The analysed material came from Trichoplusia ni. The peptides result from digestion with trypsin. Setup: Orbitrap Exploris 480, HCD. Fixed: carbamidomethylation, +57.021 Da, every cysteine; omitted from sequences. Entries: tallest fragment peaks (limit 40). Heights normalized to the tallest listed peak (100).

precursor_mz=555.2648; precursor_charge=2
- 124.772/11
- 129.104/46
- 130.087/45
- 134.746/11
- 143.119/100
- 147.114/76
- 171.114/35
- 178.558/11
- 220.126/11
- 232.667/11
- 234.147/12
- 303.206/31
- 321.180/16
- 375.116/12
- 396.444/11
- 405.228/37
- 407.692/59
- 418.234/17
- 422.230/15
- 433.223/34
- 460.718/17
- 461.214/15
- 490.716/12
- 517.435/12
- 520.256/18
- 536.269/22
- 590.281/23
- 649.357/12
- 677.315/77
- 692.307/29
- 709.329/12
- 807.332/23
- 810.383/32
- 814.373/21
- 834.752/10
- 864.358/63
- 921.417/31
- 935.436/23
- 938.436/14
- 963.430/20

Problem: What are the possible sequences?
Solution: [-17.0265]-QALHSGDDGVK [almost certain, 99%]

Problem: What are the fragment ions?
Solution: 129.104: y1-H2O; 130.087: y1-NH3; 147.114: y1; 303.206: y3; 375.116: int(SGDD); 405.228: a4; 407.692: y8 2+; 418.234: y4; 433.223: b4; 520.256: b5; 590.281: y6; 677.315: y7; 692.307: b7; 807.332: b8; 814.373: y8; 864.358: b9; 935.436: a10; 963.430: b10

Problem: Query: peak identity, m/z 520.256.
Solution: At m/z 520.256: b5, corresponding to the first 5 residues (QALHS), charge 1+.

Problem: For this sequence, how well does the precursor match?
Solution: Using the theoretical m/z of 555.2647, one obtains an error of +0.1 ppm.